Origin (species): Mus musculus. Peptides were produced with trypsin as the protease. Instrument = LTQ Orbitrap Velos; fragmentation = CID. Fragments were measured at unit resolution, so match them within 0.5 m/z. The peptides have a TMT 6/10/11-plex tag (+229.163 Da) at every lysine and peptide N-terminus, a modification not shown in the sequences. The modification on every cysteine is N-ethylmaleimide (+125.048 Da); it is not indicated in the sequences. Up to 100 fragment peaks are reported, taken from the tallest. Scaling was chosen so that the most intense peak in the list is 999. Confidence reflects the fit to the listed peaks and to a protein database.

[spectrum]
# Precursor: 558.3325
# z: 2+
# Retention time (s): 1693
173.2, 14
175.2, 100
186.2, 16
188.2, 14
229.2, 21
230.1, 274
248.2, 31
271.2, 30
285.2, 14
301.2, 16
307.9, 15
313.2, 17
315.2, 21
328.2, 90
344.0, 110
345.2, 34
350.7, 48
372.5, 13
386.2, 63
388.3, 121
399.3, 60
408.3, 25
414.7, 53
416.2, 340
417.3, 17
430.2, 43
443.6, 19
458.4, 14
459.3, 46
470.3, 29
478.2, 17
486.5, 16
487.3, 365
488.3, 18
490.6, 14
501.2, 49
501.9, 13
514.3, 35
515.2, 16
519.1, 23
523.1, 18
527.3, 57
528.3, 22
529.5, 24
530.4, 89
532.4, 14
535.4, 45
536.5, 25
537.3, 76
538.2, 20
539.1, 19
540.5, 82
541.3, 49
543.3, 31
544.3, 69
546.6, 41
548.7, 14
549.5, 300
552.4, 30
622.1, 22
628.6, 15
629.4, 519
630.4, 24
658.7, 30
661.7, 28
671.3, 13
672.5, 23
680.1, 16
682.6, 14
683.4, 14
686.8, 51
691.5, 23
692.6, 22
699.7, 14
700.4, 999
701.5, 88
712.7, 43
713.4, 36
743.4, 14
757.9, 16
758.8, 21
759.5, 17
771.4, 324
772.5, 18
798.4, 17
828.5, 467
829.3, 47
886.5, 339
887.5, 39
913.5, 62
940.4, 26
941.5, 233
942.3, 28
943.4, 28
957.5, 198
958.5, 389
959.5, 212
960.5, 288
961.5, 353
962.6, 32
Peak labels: 175.2: y1 +R | 345.2: y3 +GL | 629.4: y7 | 700.4: y8 +A | 771.4: b6 | 828.5: b7 +G | 941.5: b8 +L | 271.2: y2-NH3 | 328.2: y3-NH3 | 399.3: y4-NH3 | 540.5: b3-H2O | 388.3: a1 | 459.3: a2 | 530.4: a3 | 672.5: a5 | 416.2: y4 or b1 | 487.3: y5 or b2 | 549.5: parent-H2O++ | 630.4: y7 iso1 | 701.5: y8 iso1 | 772.5: b6 iso1 | 829.3: b7 iso1 | 942.3: b8 iso1
Top candidate: WAAAAAGLR (prob. 0.99)
Modifications: only the fixed ones
Precursor mass error: +4.9 ppm
Share of listed intensity explained: 52%
Backbone bonds with an ion: 5 of 8
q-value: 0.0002
Protein match: cGMP-inhibited 3',5'-cyclic phosphodiesterase 3B (Pde3b, Q61409)
Neutral mass: 1114.650 Da
Stretches of unproven order: none